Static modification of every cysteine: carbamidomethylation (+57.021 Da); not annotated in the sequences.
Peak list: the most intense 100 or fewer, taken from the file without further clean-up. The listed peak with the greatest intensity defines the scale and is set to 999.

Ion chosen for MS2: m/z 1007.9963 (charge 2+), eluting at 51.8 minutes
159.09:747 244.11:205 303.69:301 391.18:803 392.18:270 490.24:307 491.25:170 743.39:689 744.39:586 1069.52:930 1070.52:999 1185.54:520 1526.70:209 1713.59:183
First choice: FGWVVEIDPNDPDSTPVK
Probability correct: 60%
Neutral mass: 2013.978 Da
Annotated peaks: y10 13C = 1070.52, y10 = 1069.52, b3 = 391.18, W immonium = 159.09, y7 = 743.39, y7 13C = 744.39, b4 = 490.24, b3 13C = 392.18, internal GW = 244.11, b4 13C = 491.25

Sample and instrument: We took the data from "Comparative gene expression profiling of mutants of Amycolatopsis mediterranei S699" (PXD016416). The sample was obtained from Amycolatopsis mediterranei S699. The sample: material: cells. Protease used: trypsin. The experiment used Q Exactive as its mass spectrometer.